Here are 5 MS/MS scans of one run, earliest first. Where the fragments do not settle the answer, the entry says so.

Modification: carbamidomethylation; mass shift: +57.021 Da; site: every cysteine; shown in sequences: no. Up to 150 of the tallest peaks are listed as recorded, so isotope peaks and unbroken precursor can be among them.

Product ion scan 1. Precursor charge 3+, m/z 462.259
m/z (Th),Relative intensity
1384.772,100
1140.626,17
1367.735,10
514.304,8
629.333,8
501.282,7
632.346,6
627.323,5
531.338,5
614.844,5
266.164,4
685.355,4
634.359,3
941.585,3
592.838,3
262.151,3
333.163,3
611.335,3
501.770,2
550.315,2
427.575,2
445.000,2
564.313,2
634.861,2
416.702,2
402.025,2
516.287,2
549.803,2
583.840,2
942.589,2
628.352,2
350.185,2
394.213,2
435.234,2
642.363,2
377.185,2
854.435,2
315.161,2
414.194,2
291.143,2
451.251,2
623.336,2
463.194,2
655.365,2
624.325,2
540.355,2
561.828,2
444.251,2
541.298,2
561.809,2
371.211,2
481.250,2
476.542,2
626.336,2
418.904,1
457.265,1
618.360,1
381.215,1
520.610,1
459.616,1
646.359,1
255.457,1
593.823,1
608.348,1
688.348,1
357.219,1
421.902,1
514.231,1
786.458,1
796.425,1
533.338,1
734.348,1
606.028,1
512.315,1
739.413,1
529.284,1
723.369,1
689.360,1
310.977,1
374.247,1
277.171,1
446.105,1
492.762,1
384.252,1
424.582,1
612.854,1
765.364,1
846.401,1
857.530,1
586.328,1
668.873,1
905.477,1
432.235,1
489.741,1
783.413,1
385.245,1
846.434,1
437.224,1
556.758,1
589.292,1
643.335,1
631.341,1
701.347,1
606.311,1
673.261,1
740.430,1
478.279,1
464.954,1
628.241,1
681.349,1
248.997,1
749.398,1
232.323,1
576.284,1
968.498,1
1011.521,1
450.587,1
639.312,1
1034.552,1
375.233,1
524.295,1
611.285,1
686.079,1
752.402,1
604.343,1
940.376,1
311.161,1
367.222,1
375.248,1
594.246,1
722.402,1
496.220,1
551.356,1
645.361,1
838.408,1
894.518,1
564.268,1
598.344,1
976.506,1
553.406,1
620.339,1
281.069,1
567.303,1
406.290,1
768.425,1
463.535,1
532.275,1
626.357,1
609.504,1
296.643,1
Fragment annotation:
262.151 y2
375.233 y3
531.338 y4
646.359 y5
444.251 y7(2+)
501.282 y8(2+)
626.336 b5
739.413 b6
854.435 b7
357.219 y3-H2O
514.304 y4-NH3
628.352 y5-H2O
629.333 y5-NH3
492.762 y8-NH3(2+)
1140.626 y9-NH3
481.250 b4-NH3
722.402 b6-NH3
598.344 a5
1384.772 parent
Rank 1: NLRNQLDRLSR (prob. 0.99)
Protein: Desmoplakin (DSP, P15924)

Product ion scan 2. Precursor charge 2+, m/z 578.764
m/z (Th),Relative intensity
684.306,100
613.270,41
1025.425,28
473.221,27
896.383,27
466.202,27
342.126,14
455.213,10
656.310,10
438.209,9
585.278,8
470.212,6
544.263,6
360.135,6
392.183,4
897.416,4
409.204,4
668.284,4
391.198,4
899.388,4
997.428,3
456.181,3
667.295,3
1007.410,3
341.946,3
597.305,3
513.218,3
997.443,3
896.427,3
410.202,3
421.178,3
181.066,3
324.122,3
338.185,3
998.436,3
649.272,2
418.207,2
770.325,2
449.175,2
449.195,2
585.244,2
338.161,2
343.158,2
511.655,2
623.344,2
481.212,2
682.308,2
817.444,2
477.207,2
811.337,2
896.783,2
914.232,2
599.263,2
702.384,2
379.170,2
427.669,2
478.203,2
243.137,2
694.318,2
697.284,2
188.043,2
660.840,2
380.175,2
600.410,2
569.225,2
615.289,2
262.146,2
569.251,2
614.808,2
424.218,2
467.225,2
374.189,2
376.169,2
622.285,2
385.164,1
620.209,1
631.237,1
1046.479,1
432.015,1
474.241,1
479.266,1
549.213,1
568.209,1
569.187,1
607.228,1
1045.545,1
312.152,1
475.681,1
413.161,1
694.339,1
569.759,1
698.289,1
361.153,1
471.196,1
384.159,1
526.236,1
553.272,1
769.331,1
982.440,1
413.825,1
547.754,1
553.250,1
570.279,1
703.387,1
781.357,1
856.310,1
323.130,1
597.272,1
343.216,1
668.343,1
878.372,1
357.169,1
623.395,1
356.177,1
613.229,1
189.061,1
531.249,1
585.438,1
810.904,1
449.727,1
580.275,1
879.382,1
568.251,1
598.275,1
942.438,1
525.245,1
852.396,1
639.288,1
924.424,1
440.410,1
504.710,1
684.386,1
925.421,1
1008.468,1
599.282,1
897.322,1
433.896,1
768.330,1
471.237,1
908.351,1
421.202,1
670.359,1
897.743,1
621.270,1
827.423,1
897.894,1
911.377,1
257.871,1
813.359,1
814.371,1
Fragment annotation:
338.185 y2
553.272 y4
684.306 y5
813.359 y6
243.137 b2
473.221 b4
667.295 y5-NH3
896.383 y7-H2O
449.195 y7-NH3(2+)
1025.425 y8-H2O
513.218 y8-H2O(2+)
455.213 b4-H2O
Rank 1: LETEMQSYR (prob. 0.75); or none of these (prob. 0.25)

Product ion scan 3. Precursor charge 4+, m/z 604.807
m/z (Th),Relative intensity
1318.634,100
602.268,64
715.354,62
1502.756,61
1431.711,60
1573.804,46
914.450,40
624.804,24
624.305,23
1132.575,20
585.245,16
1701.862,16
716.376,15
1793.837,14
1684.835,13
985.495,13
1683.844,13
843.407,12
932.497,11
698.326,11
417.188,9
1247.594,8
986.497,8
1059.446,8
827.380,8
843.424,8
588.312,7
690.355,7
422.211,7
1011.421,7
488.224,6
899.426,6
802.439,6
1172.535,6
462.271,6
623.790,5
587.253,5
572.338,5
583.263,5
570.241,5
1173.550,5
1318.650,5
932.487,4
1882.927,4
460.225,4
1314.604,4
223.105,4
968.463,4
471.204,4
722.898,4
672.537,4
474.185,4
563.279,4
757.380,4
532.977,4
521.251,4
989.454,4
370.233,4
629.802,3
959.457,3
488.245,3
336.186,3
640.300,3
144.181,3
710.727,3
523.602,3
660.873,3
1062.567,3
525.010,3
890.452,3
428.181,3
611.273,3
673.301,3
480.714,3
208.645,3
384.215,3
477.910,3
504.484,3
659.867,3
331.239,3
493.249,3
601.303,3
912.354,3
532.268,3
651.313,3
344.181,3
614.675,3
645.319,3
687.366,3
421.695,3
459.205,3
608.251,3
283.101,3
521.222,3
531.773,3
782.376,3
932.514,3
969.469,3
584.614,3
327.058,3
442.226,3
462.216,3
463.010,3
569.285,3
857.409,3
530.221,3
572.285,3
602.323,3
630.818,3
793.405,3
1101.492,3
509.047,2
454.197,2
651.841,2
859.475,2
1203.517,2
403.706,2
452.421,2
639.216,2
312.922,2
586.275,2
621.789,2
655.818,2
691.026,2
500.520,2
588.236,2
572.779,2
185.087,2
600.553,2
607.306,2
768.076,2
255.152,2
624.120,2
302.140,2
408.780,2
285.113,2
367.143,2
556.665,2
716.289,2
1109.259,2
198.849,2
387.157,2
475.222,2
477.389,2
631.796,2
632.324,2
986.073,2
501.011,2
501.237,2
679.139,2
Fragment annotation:
331.239 y3
462.271 y4
932.497 y8
1132.575 y10
1247.594 y11
624.305 y11(2+)
1318.650 y12
1431.711 y13
716.376 y13(2+)
477.910 y13(3+)
1502.756 y14
1573.804 y15
1701.862 y16
572.779 y21(4+)
417.188 b3
488.224 b4
602.268 b5
715.354 b6
843.407 b7
422.211 b7(2+)
914.450 b8
985.495 b9
493.249 b9(2+)
757.380 b21(3+)
651.313 y12-NH3(2+)
1683.844 y16-H2O
471.204 b4-NH3
585.245 b5-NH3
698.326 b6-NH3
968.463 b9-NH3
600.553 parent-NH3(4+)
459.205 int CANL
624.804 y11(2+) 13C
969.469 b9-NH3 13C
986.497 b9 13C
1684.835 y16-H2O 13C
Rank 1: KQCANLQAAIADAEQRGEMALK (prob. 0.99)

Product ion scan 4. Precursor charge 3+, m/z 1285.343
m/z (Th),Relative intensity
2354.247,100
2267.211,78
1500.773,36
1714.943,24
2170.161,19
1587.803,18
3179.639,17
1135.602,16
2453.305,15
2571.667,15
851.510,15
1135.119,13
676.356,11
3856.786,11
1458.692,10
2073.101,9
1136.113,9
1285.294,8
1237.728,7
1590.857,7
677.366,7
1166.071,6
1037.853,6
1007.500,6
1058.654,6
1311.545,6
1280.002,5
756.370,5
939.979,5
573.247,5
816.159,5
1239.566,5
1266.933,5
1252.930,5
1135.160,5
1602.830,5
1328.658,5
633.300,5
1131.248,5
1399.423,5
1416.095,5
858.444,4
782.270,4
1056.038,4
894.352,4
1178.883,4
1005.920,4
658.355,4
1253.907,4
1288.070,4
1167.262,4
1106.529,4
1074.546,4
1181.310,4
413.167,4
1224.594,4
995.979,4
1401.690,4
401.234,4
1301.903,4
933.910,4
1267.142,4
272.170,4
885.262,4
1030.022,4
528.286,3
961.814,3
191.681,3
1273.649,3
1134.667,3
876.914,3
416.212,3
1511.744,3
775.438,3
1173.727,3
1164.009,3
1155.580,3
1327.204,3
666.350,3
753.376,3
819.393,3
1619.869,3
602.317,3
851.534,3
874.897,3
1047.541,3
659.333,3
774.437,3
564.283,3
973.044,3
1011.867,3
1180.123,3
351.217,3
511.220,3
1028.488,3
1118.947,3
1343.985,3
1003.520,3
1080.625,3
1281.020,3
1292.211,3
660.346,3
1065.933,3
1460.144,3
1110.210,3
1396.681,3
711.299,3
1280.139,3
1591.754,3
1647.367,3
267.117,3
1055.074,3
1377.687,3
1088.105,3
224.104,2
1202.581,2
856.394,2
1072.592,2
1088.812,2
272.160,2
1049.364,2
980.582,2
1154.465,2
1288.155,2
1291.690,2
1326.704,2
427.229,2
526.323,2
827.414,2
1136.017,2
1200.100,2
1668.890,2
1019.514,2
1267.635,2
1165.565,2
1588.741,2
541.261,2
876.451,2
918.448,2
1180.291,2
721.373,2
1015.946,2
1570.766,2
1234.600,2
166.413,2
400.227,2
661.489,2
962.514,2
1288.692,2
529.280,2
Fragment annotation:
272.170 y2
400.227 y3
528.286 y4
851.510 y7
1080.625 y9
774.437 y13(2+)
2073.101 y18
2170.161 y19
2267.211 y20
2354.247 y21
2453.305 y22
1326.704 y24(2+)
416.212 b4
676.356 b6
1003.520 b9
1074.546 b10
1202.581 b11
1273.649 b12
1401.690 b13
1500.773 b14
1587.803 b15
658.355 b6-H2O
659.333 b6-NH3
1570.766 b15-NH3
427.229 int QAQV
1327.204 y24(2+) 13C
Rank 1: SQLSFLPTEAQAQVSPPPPYPAPQELTQPLLQQPR (prob. 0.90)
Protein: CREB-regulated transcription coactivator 3 (CRTC3, Q6UUV7)

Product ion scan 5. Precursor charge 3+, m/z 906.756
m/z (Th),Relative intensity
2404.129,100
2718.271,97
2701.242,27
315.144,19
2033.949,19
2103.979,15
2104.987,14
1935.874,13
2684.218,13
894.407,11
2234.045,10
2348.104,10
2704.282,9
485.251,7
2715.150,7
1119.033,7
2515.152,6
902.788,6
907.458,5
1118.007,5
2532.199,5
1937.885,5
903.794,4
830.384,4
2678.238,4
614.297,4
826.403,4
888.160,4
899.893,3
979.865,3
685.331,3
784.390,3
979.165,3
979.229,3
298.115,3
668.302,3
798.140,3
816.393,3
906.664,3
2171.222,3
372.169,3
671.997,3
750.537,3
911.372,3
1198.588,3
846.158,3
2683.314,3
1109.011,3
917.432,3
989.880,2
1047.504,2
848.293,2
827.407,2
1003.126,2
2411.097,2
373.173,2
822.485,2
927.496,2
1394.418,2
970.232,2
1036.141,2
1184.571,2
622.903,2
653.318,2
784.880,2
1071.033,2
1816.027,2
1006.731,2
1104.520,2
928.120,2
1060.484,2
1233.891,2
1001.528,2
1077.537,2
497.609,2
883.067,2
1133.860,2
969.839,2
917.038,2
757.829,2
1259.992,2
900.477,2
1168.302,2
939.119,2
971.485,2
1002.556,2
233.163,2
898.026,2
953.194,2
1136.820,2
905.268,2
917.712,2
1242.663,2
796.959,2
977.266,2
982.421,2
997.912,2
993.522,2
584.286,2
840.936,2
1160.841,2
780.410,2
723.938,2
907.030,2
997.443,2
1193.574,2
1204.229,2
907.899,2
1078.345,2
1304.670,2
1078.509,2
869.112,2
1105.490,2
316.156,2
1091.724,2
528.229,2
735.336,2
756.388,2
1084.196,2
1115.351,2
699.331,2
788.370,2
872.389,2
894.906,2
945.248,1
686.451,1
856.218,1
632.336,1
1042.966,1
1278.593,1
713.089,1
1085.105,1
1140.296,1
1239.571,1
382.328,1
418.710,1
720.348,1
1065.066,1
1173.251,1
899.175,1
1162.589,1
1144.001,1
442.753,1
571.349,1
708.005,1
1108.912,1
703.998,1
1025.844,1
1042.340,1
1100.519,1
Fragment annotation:
917.432 y7
584.286 y9(2+)
894.407 y14(2+)
2033.949 y16
2234.045 y18
2404.129 y20
2532.199 y21
315.144 b2
372.169 b3
485.251 b4
614.297 b5
685.331 b6
784.390 b7
1278.593 y10-H2O
1109.011 y18-NH3(2+)
1193.574 y20-H2O(2+)
2515.152 y21-NH3
298.115 b2-NH3
668.302 b6-NH3
2718.271 parent
894.906 y14(2+) 13C
Rank 1: WQGIEAVFEAYQEHIEEQNLER (prob. 0.90)
Protein: Genetic suppressor element 1 (GSE1, Q14687)

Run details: Species: Homo sapiens. Sample conditions: strain: FreeStyle 293-F; material: cells; treatment: vehicle (DMSO); time: 10 min. Digested with trypsin.